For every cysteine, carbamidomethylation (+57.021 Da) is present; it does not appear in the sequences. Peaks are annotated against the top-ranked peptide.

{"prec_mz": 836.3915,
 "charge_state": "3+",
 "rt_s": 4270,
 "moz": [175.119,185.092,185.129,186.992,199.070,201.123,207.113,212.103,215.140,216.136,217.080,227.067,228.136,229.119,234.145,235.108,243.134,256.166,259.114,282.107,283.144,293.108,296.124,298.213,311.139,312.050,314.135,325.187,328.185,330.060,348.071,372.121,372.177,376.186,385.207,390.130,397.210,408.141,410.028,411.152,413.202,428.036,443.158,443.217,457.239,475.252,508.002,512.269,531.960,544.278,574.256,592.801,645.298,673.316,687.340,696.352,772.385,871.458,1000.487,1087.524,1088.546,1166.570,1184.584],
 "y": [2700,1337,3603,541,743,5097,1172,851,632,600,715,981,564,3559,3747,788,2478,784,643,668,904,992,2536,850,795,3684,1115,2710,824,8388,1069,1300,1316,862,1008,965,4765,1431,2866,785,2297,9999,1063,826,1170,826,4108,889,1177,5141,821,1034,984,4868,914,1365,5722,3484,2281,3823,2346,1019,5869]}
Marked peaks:
ion	m/z
y_2	234.145
y_3	397.210
y_4	544.278
y_5	673.316
y_6	772.385
y_7	871.458
y_9	1087.524
y_10	1184.584
y_10^2	592.801
b_2	185.129
b_3	298.213
b_6	687.340
y_2-18	216.136
y_10-18	1166.570
internal PSE-18	296.124
internal PSE	314.135
internal EVV	328.185
internal IEE	372.177
internal VEF	376.186
internal YED-18	390.130
internal YED	408.141
internal PSEV	413.202
internal VVEF	475.252
internal PSEVV	512.269
Assignment: ALIEEMASAYEDPSEVVEFYSK 99%
Mods: none
Mass error: +2.6 ppm
Matched intensity: 44%
From protein: Trigger factor (tig, A6T5H9)
Residues: 369-390
Taxon: Klebsiella pneumoniae
Observed mass: 2506.153 Da

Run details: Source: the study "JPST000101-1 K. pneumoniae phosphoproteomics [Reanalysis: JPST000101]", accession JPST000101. Taxon: Klebsiella pneumoniae. Experimental condition: extract: phosphopeptide enrichment. The proteins were cleaved with trypsin. Which instrument? TripleTOF 5600.